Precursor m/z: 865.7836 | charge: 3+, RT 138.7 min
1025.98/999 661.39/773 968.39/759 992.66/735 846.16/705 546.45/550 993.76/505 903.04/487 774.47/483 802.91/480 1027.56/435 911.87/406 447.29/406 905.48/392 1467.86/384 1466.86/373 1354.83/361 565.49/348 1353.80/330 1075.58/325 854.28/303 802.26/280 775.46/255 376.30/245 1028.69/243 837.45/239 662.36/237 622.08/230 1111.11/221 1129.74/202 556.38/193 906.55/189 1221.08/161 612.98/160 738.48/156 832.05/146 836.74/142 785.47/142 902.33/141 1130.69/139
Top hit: [TMT6plex]-LTFFEC[Carbamidomethyl]PNDLHSMIDVAK[TMT6plex]
Confidence: very strong, 99%
Lower-ranked matches: -
Mods: a TMT 6/10/11-plex tag on the N-terminus, carbamidomethylation on C6 and a TMT 6/10/11-plex tag on K18; Precursor mass error: +0.4 ppm; Matched intensity: 78%; Bonds covered: 11 of 17; Protein: Ribosome biogenesis protein BMS1 (PAPYR_7840, A0ABQ8UEF3); Residues: 123-140; Neutral mass: 2594.329 Da; Residues whose order the peaks leave open: L1-F4, E5-C6, P7-D9
Marked peaks:
y(1)+ 376.30
y(2)+ 447.29
y(3)+ 546.45
y(8)++ 565.49
y(9)-H2O++ 612.98
y(9)++ 622.08
y(4)+ 661.39
y(4)+ iso1 662.36
b(4)+ 738.48
y(5)+ 774.47
y(5)+ iso1 775.46
b(11)++ 802.26
b(12)++ 846.16
b(13)-H2O++ 902.33
y(6)+ 905.48
y(6)+ iso1 906.55
b(13)++ 911.87
b(14)++ 968.39
y(7)+ 992.66
y(7)+ iso1 993.76
b(15)++ 1025.98
b(6)+ 1027.56
b(6)+ iso1 1028.69
y(8)+ 1129.74
y(8)+ iso1 1130.69
b(9)+ 1353.80
b(10)+ 1466.86
b(10)+ iso1 1467.86

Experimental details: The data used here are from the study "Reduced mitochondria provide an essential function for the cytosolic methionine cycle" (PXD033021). Origin (species): Paratrimastix pyriformis. The sample: material: cells; tmt channels: differential centrifugation subcellular fractions (LOPIT). Proteins were subjected to digestion with trypsin. Mass spectrometer: Orbitrap Fusion. Fragmentation method: CID. Fragment masses are of low resolution, good to about 0.5 m/z.